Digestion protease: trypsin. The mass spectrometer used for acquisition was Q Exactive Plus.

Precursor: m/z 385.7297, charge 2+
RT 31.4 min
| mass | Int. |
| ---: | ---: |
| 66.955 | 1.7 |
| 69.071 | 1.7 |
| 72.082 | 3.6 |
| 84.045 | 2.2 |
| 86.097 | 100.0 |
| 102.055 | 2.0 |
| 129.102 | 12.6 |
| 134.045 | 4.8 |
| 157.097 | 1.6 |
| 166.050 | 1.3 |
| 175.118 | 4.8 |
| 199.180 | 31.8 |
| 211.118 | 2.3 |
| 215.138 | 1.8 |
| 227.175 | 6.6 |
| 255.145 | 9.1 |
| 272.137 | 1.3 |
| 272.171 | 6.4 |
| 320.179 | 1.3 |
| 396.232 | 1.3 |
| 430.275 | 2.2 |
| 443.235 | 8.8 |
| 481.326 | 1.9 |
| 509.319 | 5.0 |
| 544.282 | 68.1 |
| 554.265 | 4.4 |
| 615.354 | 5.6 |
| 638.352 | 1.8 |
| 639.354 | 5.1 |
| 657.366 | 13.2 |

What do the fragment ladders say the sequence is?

Precursor neutral mass is 769.445 Da (m/z 385.7297, charge state 2+).

y series (read from the C-terminus; start 19.018, water plus a proton):
y1 175.118: +156.100 = R
y2 272.171: +97.053 = P
y4 443.235: +171.064 = maybe G + N; order not shown
y5 544.282: +101.047 = T
y6 657.366: +113.084 = L/I
Mass difference, last y ion to MH+: 113.09 = L/I

Together the steps give LLT[171.064 Da]PR, with each open stretch written as its mass. Read L as L or I.

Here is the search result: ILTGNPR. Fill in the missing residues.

171.064 = GN (calculated 171.064)
Calculated mass 769.445 Da; observed 769.445 Da.

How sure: 0.99
Labelled peaks: y1 at 175.118 | y2 at 272.171 | y4 at 443.235 | y5 at 544.282 | y6 at 657.366 | b2 at 227.175 | y2-NH3 at 255.145 | y6-H2O at 639.354 | y6-H2O^2+ at 320.179 | a2 at 199.180 | internal LT at 215.138 | immonium L/I at 86.097